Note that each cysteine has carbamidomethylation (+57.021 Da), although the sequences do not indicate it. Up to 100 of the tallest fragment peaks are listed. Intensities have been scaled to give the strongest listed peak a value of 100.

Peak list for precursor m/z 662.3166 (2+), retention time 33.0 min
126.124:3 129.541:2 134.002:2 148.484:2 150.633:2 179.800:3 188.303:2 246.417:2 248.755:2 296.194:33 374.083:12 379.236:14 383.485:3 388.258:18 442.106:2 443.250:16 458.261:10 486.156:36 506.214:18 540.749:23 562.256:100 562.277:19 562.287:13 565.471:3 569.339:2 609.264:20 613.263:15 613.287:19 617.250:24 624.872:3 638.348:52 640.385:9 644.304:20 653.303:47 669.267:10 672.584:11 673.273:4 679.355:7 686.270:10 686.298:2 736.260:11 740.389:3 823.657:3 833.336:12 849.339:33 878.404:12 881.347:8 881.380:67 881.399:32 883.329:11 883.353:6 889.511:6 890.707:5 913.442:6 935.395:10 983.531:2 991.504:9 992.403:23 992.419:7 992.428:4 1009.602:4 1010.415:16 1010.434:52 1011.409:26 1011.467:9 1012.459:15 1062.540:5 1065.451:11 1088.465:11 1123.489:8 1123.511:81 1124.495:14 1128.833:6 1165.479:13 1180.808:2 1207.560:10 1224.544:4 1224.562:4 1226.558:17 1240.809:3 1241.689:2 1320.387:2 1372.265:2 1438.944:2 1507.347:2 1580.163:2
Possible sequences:
* VTIEY[+79.9663]YSQLK	high
Modifications: phosphorylation on Y5
Formula: C58H91N12O21P
Theoretical neutral mass: 1322.6159 Da
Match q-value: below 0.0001
Protein: 4-trimethylaminobutyraldehyde dehydrogenase (ALDH9A1, P49189)
Protein's organism: Homo sapiens
Measured neutral mass: 1322.619 Da
Stretches of unproven order: Q8-K10
Peaks accounted for: 296.194 is b3-H2O, 388.258 is y3, 443.250 is b4, 458.261 is y4-NH3, 562.256 is y8^2+, 638.348 is y5, 653.303 is parent-H2O^2+, 686.270 is b5, 849.339 is b6, 881.380 is y6, 992.419 is y7-H2O, 1010.415 is y7, 1123.511 is y8, 1224.562 is y9

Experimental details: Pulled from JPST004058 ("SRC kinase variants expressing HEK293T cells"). Organism of origin: Homo sapiens. Digested with trypsin.